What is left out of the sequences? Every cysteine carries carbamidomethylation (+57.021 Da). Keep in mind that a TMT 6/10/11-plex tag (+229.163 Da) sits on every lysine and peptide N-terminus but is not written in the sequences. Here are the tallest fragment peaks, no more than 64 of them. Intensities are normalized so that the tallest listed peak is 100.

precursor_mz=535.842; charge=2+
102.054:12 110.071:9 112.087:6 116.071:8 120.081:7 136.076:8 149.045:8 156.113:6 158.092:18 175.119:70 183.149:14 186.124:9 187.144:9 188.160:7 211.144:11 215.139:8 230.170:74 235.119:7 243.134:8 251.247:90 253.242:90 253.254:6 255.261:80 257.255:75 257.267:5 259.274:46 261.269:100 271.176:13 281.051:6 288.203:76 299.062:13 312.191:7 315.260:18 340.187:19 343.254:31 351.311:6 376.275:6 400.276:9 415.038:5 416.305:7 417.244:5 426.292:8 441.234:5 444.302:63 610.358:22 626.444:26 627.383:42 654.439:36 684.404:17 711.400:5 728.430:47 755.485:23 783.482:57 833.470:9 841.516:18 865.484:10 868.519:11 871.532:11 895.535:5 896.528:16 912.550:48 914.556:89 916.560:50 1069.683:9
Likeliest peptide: LTPLELR
Posterior probability: 90%
Not ruled out: none close
PTMs: only the fixed ones
Monoisotopic mass: 1069.6698 Da
Matched intensity: 42%
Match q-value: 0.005
Peak labels:
  288.203 y2
  230.170 cleaved tag
  175.119 y1
  444.302 b2
  783.482 b5
  728.430 y6
  627.383 y5
  654.439 b4
  343.254 b1
  626.444 a4
  755.485 a5
  610.358 y5-NH3
  340.187 int. PLE
  315.260 a1
  158.092 y1-NH3
  271.176 y2-NH3
  102.054 imm(E)
  426.292 b2-H2O
  416.305 a2
  312.191 int. TPL
  112.087 imm(R-NH3)
  711.400 y6-NH3
  441.234 int. TPLE
  417.244 y3

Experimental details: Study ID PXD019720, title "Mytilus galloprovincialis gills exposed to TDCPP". Organism of origin: Mytilus galloprovincialis. Sample conditions: run type: fraction series; material: gills; mixed conditions: control, solvent control (acetone) and TDCPP 10 µg/L at 7 and 28 days; extract: high pH reversed-phase peptide fraction; fraction: fraction 5. For digestion, trypsin was used. Acquisition instrument: LTQ Orbitrap Elite.